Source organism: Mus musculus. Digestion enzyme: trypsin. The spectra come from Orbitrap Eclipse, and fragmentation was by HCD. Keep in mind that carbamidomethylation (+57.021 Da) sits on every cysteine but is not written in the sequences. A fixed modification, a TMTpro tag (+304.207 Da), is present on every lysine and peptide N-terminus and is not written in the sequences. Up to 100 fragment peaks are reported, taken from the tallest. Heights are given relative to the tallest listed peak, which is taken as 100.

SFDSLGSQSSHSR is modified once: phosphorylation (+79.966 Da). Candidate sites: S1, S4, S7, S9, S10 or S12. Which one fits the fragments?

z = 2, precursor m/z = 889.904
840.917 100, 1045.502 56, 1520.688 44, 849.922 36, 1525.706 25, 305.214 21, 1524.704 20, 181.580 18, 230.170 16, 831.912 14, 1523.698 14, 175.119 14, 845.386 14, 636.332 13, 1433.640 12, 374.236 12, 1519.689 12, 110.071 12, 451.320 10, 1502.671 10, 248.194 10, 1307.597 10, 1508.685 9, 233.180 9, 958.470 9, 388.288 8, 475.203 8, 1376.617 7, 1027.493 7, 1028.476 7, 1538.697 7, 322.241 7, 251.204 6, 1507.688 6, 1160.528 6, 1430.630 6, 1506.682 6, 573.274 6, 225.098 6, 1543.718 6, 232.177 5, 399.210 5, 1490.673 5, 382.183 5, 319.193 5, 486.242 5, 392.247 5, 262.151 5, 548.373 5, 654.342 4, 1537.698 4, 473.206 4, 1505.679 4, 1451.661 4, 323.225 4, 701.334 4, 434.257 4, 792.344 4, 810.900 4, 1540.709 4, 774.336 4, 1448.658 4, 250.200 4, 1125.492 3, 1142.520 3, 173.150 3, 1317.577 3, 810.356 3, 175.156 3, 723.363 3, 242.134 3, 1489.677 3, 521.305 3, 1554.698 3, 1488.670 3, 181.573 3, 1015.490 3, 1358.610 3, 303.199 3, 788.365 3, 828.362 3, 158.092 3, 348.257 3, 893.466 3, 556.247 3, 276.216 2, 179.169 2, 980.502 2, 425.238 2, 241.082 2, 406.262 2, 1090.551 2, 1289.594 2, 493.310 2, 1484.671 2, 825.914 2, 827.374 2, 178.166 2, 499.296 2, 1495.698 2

Evidence: y_10 at 1045.502, y_11 at 1160.528 and y_12 at 1307.597. Fits S1. Does not fit S4. S1 fits y_8 at 845.386, y_10 at 1045.502 and y_12 at 1307.597; the alternative, S7, fails to. Checked against y_8 at 845.386, y_10 at 1045.502 and y_12 at 1307.597: S1 fits, no fit for S9. So it is S1: S(+79.97)FDSLGSQSSHSR.

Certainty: very high, 99%
Interpreted peaks: 175.119 (y_1); 262.151 (y_2); 399.210 (y_3); 486.242 (y_4); 573.274 (y_5); 701.334 (y_6); 788.365 (y_7); 845.386 (y_8); 958.470 (y_9); 1045.502 (y_10); 1160.528 (y_11); 1307.597 (y_12); 158.092 (y_1-NH3); 382.183 (y_3-NH3); 556.247 (y_5-NH3); 827.374 (y_8-H2O); 828.362 (y_8-NH3); 1027.493 (y_10-H2O); 1028.476 (y_10-NH3); 1142.520 (y_11-H2O); 1289.594 (y_12-H2O); 521.305 (b_2-H3PO4); 636.332 (b_3-H3PO4); 723.363 (b_4-H3PO4); 893.466 (b_6-H3PO4); 980.502 (b_7-H3PO4); 840.917 (prec-H3PO4 2+); 110.071 (H immonium); 305.214 (whole tag)